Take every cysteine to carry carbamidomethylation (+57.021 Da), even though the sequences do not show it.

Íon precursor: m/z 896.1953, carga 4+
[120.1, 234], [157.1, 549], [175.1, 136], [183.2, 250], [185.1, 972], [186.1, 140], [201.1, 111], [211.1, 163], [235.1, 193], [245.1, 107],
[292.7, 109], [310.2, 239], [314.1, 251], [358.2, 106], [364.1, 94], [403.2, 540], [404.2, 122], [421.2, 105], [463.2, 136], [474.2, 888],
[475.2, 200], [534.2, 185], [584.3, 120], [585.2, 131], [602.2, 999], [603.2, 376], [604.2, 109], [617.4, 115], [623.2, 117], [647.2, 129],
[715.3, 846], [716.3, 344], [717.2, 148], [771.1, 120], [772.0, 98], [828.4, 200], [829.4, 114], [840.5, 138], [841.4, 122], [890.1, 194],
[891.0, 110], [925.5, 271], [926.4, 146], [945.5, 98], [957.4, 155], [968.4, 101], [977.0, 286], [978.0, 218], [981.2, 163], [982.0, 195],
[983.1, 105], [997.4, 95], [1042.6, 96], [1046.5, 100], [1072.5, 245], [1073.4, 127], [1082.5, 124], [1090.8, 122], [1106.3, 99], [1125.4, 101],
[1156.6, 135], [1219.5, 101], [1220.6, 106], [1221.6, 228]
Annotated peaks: 120.1 = Imm-F, 157.1 = a2, 175.1 = y1, 185.1 = b2, 314.1 = b3, 358.2 = y6++, 403.2 = y3, 404.2 = y3 isotope, 474.2 = y4, 475.2 = y4 isotope, 584.3 = y5-H2O, 585.2 = y5-NH3, 602.2 = y5, 603.2 = y5 isotope, 623.2 = b6, 715.3 = y6, 716.3 = y6 isotope, 828.4 = y7, 829.4 = y7 isotope, 957.4 = y8, 977.0 = y17++, 997.4 = b17++, 1046.5 = b18++, 1072.5 = y9, 1073.4 = y9 isotope, 1219.5 = y10
Plausible peptides: {"LAEPIVLEYYEHGDPHEVALSFDEILQAPMR": 0.99}
Molecular formula: C163H245N39O50S
Calculated mass: 3580.7548 Da
Mass error: -0.8 ppm
Cleavages seen: 15 of 30
Observed mass: 3580.752 Da
Order not shown by the fragments: L1-A2, P4-V6, L7-D14, P15-E17, A19-S21, P29-M30

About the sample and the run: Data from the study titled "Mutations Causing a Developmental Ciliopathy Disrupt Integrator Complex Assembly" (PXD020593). Species listed for the study: Drosophila melanogaster and Homo sapiens. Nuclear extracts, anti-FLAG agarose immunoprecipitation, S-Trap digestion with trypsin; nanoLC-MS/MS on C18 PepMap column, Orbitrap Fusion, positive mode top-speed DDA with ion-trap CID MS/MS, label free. Conditions of this sample: strain: S2. The digesting enzyme was trypsin. Spectra from Orbitrap Fusion. The fragment scans are low resolution (about ±0.5 m/z).